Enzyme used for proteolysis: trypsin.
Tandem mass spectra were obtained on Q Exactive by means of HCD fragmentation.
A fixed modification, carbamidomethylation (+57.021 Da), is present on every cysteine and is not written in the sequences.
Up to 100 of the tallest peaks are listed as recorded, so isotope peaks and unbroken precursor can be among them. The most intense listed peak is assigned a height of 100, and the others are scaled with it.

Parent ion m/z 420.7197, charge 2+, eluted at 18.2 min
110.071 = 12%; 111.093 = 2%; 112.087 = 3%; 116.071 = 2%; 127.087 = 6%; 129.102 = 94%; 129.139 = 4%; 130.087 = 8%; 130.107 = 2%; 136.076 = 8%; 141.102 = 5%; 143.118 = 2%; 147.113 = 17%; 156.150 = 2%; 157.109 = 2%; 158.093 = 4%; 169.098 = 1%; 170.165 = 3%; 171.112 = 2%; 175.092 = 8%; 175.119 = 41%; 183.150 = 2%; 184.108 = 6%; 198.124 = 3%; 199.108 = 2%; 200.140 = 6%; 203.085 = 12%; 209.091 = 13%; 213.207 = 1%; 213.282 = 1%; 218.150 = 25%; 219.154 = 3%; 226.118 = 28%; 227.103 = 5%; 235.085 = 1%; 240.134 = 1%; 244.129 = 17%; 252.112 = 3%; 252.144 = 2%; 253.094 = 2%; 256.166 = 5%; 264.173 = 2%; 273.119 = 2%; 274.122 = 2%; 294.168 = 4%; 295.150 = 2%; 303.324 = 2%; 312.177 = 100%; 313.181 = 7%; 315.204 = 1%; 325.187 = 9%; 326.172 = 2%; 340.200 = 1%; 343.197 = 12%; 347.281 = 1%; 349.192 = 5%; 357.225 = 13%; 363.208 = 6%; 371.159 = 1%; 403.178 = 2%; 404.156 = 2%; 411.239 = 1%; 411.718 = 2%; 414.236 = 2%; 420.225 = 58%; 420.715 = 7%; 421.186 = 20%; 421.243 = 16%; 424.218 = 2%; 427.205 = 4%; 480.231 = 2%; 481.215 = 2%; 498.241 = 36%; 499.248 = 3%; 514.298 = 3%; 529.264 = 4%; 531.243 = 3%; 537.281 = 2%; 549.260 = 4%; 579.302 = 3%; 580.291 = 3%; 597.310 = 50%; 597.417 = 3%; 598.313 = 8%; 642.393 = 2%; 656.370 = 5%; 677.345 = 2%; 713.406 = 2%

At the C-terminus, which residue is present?
Arginine, symbol R.

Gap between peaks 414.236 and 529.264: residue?
The observed gap, 115.028, agrees with the residue mass of aspartate (D), 115.027.

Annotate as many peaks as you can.
y1 +R = 175.119, y2 +H = 312.177, y3 +D = 427.205, y4 +A = 498.241, y5 +V = 597.310, y6^2 +K = 363.208, b2 +DK = 244.129, b3 +V = 343.197, b4 +A = 414.236, b5 +D = 529.264, y1-H2O = 157.109, y1-NH3 = 158.093, y2-H2O = 294.168, y2-NH3 = 295.150, y4-H2O = 480.231, y4-NH3 = 481.215, y5-H2O = 579.302, b2-H2O = 226.118, b2-NH3 = 227.103, b3-H2O = 325.187, b3-NH3 = 326.172, b4-NH3^2 = 199.108, a3 = 315.204, prec-H2O^2 = 411.718, internal VA-CO = 143.118, internal VA = 171.112, internal DH = 253.094, imm(H) = 110.071, imm(R-NH3) = 112.087, y2+i = 313.181, y4+i = 499.248, y5+i = 598.313

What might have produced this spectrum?
DKVADHR
Assignment confidence: almost certain, 99%

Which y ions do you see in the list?
y1, y2, y3, y4, y5 and y6.

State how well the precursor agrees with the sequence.
The m/z should be 420.7198 in theory, so the error is -0.1 ppm.